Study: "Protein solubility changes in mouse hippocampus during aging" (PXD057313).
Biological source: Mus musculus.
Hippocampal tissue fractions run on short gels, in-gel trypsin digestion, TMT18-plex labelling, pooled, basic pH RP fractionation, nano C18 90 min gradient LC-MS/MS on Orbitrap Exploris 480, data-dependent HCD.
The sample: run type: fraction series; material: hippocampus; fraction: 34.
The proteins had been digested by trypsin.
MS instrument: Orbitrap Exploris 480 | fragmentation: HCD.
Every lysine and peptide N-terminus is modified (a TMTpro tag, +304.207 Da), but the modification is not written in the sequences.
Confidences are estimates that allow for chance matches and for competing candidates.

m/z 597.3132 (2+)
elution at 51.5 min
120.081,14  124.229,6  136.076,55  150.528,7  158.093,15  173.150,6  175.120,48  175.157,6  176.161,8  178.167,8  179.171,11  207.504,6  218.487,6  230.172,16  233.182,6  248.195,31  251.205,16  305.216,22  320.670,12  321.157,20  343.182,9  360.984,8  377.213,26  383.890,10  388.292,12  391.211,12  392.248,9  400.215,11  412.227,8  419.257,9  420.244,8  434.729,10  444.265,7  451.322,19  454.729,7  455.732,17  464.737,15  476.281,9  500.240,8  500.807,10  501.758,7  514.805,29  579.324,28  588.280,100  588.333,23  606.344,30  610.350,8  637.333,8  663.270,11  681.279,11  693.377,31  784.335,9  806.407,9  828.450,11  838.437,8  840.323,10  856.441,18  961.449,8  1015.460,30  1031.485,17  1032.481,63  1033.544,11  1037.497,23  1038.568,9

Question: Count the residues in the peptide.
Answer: Number of residues: 7.

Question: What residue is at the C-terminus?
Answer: Arginine, i.e. R.

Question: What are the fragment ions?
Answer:
175.120  y1
588.280  y4
392.248  b1
606.344  b3
693.377  b4
856.441  b5
158.093  y1-NH3
321.157  y2-NH3
588.333  b3-H2O
838.437  b5-H2O
828.450  a5
136.076  immonium Y
305.216  cleaved tag

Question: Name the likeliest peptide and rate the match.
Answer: SVDSYYR 90%